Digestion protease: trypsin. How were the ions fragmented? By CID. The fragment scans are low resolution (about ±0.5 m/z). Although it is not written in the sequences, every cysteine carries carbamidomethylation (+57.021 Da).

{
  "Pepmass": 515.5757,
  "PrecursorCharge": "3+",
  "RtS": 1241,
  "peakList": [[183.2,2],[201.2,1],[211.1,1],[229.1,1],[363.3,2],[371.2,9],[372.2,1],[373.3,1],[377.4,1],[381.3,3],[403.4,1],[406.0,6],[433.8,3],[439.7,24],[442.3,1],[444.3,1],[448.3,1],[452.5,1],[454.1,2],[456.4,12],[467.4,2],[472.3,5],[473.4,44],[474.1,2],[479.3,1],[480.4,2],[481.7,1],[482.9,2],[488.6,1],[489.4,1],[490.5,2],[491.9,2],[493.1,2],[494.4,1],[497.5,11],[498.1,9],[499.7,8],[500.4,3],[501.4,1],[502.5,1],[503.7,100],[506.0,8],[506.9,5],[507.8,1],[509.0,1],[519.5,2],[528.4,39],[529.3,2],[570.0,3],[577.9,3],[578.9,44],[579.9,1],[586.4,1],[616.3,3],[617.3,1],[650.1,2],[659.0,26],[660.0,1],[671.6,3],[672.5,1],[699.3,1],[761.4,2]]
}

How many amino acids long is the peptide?
14 residues in total.

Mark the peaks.
y7(2+) (406.0); y9(2+) (499.7); y10(2+) (528.4); y11(2+) (578.9); y12(2+) (659.0); y12(3+) (439.7); y11-H2O(2+) (570.0); b3-H2O (371.2); b4-H2O (472.3); b11-H2O(2+) (577.9); y8(2+) or b9-H2O(2+) (456.4); b3-H2O M+1 (372.2)

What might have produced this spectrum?
EVCTGSTGHNEVVR - confident

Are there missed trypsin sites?
Zero missed sites.

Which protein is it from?
Mitochondrial peptide methionine sulfoxide reductase (CGI_10014143, K1RR10), residues 87 to 100.

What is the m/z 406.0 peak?
The peak at m/z 406.0 belongs to y7(2+), i.e. the last 7 residues (GHNEVVR), charge 2+.

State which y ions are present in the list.
y7, y9, y10, y11 and y12.